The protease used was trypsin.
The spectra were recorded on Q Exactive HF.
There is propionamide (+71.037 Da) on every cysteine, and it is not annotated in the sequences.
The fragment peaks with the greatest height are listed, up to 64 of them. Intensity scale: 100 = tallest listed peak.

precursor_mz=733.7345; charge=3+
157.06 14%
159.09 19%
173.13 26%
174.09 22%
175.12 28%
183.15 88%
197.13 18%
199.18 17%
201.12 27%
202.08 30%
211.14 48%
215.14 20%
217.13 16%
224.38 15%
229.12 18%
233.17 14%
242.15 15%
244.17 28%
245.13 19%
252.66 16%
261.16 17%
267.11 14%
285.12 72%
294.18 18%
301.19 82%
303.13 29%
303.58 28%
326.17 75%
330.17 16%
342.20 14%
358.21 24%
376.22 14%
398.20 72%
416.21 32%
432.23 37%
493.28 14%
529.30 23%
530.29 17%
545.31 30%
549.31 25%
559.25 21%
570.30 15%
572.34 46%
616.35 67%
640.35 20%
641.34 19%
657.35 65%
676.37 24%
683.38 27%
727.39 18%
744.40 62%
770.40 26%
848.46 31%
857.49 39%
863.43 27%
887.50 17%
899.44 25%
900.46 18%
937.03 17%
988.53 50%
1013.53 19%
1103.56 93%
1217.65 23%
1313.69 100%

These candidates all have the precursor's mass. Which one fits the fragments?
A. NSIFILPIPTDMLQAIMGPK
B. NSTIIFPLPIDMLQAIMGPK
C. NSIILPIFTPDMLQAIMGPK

B

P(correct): 0.99
Annotation:
mz,ion
174.09,a2
183.15,int(PL-CO)
197.13,int(TI-H2O)
201.12,int(ID-CO)
202.08,b2
211.14,int(PL)
215.14,int(TI)
217.13,int(FP-CO)
229.12,int(ID)
233.17,int(IF-CO)
242.15,int(LQ)
244.17,y2
245.13,int(FP)
261.16,int(IF)
285.12,b3-H2O
301.19,y3
303.13,b3
326.17,int(PID)
358.21,int(IFP)
398.20,b4-H2O
416.21,b4
432.23,y4
529.30,b5
545.31,y5
570.30,int(PIDML)
616.35,y6
657.35,y12 2+
676.37,b6
727.39,y7-NH3
744.40,y7
857.49,y8
988.53,y9
1103.56,y10
1313.69,y12